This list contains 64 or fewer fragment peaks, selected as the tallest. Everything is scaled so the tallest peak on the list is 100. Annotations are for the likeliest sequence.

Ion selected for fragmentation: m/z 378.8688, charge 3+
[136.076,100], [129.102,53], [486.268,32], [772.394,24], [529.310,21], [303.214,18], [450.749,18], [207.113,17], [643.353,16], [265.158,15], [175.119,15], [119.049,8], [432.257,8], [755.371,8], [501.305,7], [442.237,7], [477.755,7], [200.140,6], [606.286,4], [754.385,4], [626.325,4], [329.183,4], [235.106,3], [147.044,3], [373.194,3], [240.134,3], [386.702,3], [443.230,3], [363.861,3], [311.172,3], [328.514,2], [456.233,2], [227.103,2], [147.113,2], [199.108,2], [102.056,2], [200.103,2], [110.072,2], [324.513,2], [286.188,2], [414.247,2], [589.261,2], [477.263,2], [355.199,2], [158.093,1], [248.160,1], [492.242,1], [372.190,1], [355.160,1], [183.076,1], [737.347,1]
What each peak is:
mz,ion
102.056,Imm-E
136.076,Imm-Y
158.093,y1-NH3+
175.119,y1+
199.108,int PE-CO
200.140,int AK
207.113,a2+
227.103,int PE
235.106,b2+
265.158,y4++
286.188,y2-NH3+
303.214,y2+
311.172,int AKE-H2O
324.513,y8+++
329.183,int AKE
355.199,int PEK
372.190,int KEN
373.194,prec-NH3+++
386.702,y6++
414.247,y3-H2O+
432.257,y3+
442.237,y7-NH3++
450.749,y7++
477.263,y8-H2O++
477.755,y8-NH3++
486.268,y8++
492.242,b4+
529.310,y4+
589.261,b5-NH3+
606.286,b5+
626.325,y5-NH3+
643.353,y5+
754.385,y6-H2O+
755.371,y6-NH3+
772.394,y6+
Top candidate: YAKENPEKR (confidence 99%)
Modified residues: none; Elemental formula: C49H79N15O16; Calculated mass: 1133.5829 Da; Matched intensity: 79%; Bonds covered: 8 of 8; Source protein: Heterogeneous nuclear ribonucleoprotein U-like protein 2 (HNRNPUL2, Q1KMD3); Location: 472-480; Observed mass: 1133.585 Da; Order not fixed by the main ion series: none

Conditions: The sample was sourced from Homo sapiens. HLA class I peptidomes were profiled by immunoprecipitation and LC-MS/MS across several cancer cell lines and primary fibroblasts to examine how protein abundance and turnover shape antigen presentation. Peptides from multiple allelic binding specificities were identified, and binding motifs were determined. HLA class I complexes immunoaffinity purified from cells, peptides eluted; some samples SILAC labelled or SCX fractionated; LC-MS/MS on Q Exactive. Sample conditions: strain: HCC1937; material: cells; extract: HLA class I bound peptides (immunoprecipitation); method: Q Exactive. The spectra were recorded with HCD fragmentation.